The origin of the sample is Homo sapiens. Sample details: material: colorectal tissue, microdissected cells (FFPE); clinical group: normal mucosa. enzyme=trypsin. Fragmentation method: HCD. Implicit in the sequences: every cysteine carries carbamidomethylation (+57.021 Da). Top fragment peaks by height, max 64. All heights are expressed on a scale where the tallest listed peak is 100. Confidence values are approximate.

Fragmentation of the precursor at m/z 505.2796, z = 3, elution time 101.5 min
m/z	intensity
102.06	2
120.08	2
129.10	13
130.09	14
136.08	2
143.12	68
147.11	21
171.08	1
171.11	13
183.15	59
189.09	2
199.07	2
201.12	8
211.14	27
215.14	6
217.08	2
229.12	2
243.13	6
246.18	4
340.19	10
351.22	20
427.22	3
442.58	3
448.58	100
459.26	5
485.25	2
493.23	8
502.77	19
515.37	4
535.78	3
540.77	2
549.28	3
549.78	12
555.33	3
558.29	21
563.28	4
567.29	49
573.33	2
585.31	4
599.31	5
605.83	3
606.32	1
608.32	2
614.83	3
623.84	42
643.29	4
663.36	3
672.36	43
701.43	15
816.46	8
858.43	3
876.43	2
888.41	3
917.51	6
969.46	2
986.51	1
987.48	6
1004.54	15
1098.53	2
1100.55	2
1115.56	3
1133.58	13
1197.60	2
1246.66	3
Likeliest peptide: GIPLESTDGERLVK
ID confidence: 99%
Alternative assignments: none close
Molecular formula: C65H112N18O23 | Monoisotopic mass: 1512.8148 Da | Precursor error: +1.5 ppm | Cleavages seen: 10 of 13 | Observed mass: 1512.817 Da | Order not shown by the fragments: G1-I2, G9-E10, R11-L12
Matched peaks:
102.06,E immonium
129.10,y1-H2O
130.09,y1-NH3
143.12,a2
147.11,y1
171.08,internal ST-H2O
171.11,b2
183.15,internal IP-CO
189.09,internal ST
199.07,internal ES-H2O
211.14,internal IP
215.14,internal LE-CO
217.08,internal ES
243.13,internal LE
246.18,y2
340.19,internal PLE
351.22,y6²⁺
427.22,internal PLES
448.58,y12³⁺
459.26,y8²⁺
502.77,y9²⁺
515.37,y4
558.29,y10-H2O²⁺
567.29,y10²⁺
614.83,y11-H2O²⁺
623.84,y11²⁺
643.29,internal PLESTD
663.36,y12-H2O²⁺
672.36,y12²⁺
701.43,y6
816.46,y7
917.51,y8
1004.54,y9
1115.56,y10-H2O
1133.58,y10
1246.66,y11